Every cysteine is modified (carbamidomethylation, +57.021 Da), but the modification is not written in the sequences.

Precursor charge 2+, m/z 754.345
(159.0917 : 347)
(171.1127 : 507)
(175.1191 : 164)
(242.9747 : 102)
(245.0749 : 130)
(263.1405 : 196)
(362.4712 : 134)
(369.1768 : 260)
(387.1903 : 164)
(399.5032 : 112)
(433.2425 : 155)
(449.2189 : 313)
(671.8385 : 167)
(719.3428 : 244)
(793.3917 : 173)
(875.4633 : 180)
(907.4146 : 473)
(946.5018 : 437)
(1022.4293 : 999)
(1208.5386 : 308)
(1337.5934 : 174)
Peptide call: AVESVDGMTADWAR (0.99)
Calculated mass: 1506.6773 Da | Bonds covered: 7 of 13 | Observed mass: 1506.675 Da
Peaks accounted for:
159.0917 → immonium W
171.1127 → b2
175.1191 → y1
369.1768 → b4-H2O
387.1903 → b4
719.3428 → y6
907.4146 → y8
1022.4293 → y9
1208.5386 → y11
1337.5934 → y12

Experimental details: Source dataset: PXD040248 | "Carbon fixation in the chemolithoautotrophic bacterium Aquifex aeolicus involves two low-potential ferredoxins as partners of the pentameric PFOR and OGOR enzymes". The sample analysed here came from Aquifex aeolicus. The peptides come from proteins digested with trypsin. MS2 spectra: HCD, acquired on Q Exactive.